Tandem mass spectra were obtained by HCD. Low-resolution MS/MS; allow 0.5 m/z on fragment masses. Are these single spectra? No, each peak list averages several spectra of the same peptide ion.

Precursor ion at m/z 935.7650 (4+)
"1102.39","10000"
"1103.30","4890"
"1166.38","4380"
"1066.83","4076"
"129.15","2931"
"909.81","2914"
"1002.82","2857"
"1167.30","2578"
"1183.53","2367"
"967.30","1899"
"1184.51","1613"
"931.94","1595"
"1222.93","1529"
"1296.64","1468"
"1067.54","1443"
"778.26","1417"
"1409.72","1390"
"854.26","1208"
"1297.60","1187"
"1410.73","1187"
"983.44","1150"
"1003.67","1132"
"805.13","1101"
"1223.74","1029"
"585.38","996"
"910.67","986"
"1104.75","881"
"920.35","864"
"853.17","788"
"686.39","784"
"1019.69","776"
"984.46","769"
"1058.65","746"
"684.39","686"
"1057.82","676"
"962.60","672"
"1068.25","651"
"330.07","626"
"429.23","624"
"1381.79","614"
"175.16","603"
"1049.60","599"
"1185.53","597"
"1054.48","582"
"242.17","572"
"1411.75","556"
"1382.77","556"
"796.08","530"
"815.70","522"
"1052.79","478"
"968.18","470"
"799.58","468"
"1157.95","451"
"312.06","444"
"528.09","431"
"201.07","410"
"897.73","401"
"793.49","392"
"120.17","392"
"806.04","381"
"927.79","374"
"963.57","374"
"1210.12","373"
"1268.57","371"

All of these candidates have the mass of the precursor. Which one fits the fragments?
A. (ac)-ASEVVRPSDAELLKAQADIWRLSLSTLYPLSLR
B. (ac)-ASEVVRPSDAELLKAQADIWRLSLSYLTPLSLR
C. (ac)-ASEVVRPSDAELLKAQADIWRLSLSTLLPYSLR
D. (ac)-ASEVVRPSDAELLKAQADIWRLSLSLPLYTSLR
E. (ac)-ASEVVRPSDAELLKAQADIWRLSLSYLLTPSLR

Answer: B
The number of matched b and y ions is 32 for A, 34 for B, 31 for C, 30 for D and 32 for E.

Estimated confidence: confident, 99%
Assignments: 1102.39 = y19^2+, 1166.38 = y20^2+, 1066.83 = y18^2+, 909.81 = y15^2+, 1002.82 = y17^2+, 1183.53 = b11, 967.30 = y16^2+, 1184.51 = b11 iso1, 1222.93 = y21^2+, 1296.64 = b12, 1409.72 = b13, 1297.60 = b12 iso1, 1410.73 = b13 iso1, 983.44 = b9, 805.13 = b15^2+, 585.38 = y5, 1104.75 = y29^3+, 686.39 = y6, 984.46 = b9 iso1, 684.39 = b6, 962.60 = y8, 330.07 = b3, 429.23 = b4, 175.16 = y1, 1049.60 = y9, 1054.48 = b10, 799.58 = y7, 312.06 = b3-H2O, 201.07 = b2, 963.57 = y8 iso1